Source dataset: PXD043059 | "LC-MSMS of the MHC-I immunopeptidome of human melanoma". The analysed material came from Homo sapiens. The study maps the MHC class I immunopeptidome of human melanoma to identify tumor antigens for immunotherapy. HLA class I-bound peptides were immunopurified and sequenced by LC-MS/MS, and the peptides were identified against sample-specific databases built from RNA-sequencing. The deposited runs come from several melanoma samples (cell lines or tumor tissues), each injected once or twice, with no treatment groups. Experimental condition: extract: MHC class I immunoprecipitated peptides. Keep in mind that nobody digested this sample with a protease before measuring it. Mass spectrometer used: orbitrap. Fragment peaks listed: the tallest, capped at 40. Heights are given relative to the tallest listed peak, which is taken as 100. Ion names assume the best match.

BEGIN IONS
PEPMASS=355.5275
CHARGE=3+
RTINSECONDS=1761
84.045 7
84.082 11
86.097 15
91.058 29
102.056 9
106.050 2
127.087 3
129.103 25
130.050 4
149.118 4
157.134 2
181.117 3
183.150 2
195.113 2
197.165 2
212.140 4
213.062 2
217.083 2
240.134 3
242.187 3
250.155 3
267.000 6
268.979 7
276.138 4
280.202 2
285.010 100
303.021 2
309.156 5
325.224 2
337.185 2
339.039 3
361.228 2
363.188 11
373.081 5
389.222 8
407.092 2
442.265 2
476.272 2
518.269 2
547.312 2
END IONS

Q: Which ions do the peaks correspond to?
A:
y1 106.05
y3 363.19
y4 476.27
y5 547.31
b2 276.14
b3 389.22
b3²⁺ 195.11
b4 518.27
y2-H2O 217.08
b2-CH4SO 212.14
b3-CH4SO 325.22
a3 361.23
E-H2O immonium 84.05
K-NH3 immonium 84.08
L/I immonium 86.10
E immonium 102.06

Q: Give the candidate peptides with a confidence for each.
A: KM(+15.99)IEAIKES (secure)

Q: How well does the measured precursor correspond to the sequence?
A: That is an error of +2.2 ppm, since the calculated m/z is 355.5267.

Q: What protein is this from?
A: FACT complex subunit SPT16 (SUPT16H, Q9Y5B9), residues 120 to 128.

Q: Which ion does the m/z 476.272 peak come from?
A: m/z 476.272 represents y4, namely the last 4 residues (IKES), charge 1+.